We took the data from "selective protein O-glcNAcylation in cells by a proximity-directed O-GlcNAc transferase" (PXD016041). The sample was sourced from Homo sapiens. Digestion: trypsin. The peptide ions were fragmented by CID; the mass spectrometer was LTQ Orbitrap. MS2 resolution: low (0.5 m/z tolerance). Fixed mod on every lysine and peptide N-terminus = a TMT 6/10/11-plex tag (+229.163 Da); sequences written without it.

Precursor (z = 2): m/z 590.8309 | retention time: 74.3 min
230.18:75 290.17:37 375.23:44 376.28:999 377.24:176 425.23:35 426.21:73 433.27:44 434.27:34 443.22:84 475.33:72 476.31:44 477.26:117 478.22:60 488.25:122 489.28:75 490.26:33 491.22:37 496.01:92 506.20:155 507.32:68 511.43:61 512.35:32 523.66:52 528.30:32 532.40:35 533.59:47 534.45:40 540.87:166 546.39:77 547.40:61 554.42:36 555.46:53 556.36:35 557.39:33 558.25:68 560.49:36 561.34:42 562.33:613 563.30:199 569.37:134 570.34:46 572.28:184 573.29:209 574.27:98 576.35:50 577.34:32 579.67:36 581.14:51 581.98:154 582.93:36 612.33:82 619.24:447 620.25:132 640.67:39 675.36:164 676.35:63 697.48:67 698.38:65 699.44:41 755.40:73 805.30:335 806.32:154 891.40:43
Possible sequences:
1. TSSNADK (tentative)
2. SSTGGEGK (doubtful)
The fragments do not clearly separate these candidates.
Peak identities (best match): 376.28 = y(1), 491.22 = y(2), 562.33 = y(3), 619.24 = b(4), 805.30 = b(6), 477.26 = a(3), 581.98 = prec-18(2+), 377.24 = y(1) isotope, 563.30 = y(3) isotope, 620.25 = b(4) isotope, 806.32 = b(6) isotope